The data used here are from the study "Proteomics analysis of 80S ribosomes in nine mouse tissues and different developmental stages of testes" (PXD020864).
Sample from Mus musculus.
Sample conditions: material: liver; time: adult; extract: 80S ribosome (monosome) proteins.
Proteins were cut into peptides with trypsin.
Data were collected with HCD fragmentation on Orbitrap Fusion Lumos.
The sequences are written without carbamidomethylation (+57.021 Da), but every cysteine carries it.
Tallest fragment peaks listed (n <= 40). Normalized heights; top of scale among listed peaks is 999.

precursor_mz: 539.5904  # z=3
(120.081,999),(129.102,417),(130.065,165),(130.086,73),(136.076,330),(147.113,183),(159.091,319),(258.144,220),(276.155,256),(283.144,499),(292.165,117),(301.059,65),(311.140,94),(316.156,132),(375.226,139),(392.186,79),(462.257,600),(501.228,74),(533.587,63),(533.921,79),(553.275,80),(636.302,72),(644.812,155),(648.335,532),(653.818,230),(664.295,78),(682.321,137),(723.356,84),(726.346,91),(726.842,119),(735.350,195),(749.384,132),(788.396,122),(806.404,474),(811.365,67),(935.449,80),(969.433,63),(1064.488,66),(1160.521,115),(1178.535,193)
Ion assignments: 147.113 y(1) +K | 276.155 y(2) +E | 375.226 y(3) +V | 462.257 y(4) +S | 648.335 y(5) +W | 749.384 y(6) +T | 806.404 y(7) +G | 935.449 y(8) +E | 1064.488 y(9) +E | 1178.535 y(10) +N | 653.818 y(11)^2 +K | 735.350 y(12)^2 +Y | 311.140 b(2) +FY | 553.275 b(4) +KN | 682.321 b(5) +E | 811.365 b(6) +E | 969.433 b(8) +GT | 129.102 y(1)-18 | 130.086 y(1)-17 | 258.144 y(2)-18 | 316.156 y(5)-17^2 | 788.396 y(7)-18 | 1160.521 y(10)-18 | 644.812 y(11)-18^2 | 726.346 y(12)-18^2 | 726.842 y(12)-17^2 | 283.144 a(2) | 533.587 prec-18^3 | 533.921 prec-17^3 | 292.165 YK internal | 501.228 KNEE internal | 120.081 F immonium | 136.076 Y immonium | 159.091 W immonium
Top candidate: FYKNEEGTWSVEK
Probability: 0.99
Also possible: none
Modified residues: none | Calculated mass: 1615.7518 Da | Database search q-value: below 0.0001 | From protein: Selenium-binding protein 2 (Selenbp2, Q63836) | Residues: 277-289 | Order taken from the database: none